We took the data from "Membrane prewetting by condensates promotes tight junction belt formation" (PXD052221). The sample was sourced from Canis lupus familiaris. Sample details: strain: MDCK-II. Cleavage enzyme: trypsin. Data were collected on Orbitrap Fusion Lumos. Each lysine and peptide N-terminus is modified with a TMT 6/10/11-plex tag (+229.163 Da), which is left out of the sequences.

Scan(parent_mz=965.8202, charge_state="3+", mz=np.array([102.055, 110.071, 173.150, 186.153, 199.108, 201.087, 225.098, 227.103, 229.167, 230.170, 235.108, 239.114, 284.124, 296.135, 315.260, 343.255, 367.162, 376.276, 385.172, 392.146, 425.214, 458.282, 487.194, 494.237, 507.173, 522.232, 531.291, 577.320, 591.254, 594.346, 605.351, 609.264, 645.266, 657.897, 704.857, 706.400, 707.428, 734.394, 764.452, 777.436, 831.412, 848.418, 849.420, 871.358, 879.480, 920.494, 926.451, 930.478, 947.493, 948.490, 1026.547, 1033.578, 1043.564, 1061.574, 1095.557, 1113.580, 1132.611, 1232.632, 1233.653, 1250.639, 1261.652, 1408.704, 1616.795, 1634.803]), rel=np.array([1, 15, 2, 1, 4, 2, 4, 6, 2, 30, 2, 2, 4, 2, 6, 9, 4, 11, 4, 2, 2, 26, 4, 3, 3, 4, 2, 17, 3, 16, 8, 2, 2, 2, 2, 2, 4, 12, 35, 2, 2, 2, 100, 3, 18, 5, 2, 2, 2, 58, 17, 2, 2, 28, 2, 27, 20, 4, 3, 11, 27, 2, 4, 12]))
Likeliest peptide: IDFEDVIAEPEGTHSFDGIW[Dioxidation]K
Certainty: 90%
PTMs: dioxidation on W20
Formula: C126[13C]8H197N27[15N]2O42
Mass error: +0.3 ppm
Intensity explained: 94%
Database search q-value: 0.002
Species: Canis lupus
Interpreted peaks: 849.420: b5+, 948.490: b6+, 764.452: y4+, 230.170: intact tag, 1061.574: b7+, 1113.580: y7+, 1261.652: b9+, 458.282: b2+, 1132.611: b8+, 879.480: y5+, 577.320: y2-NH3+, 1026.547: y6+, 594.346: y2+, 110.071: immonium H, 1634.803: y12+, 734.394: b4+, 376.276: y1+, 1250.639: y8+, 343.255: b1+, 605.351: b3+, 315.260: a1+, 227.103: EP internal, 920.494: a6+, 284.124: PEG internal, 1232.632: y8-H2O+, 225.098: HS internal, 487.194: HSFD internal, 1616.795: y12-H2O+, 385.172: PEGT internal, 522.232: PEGTH internal, 199.108: EP-CO internal, 707.428: y3+, 1233.653: a9+, 507.173: DFED internal, 1033.578: a7+, 235.108: SF internal, 1408.704: y10+, 706.400: a4+, 239.114: TH internal, 392.146: DFE internal, 704.857: y10++, 609.264: PEGTHS internal, 296.135: GTH internal, 831.412: b5-H2O+, 930.478: b6-H2O+, 1043.564: b7-H2O+, 201.087: AE internal, 926.451: b15-H2O++, 102.055: immonium E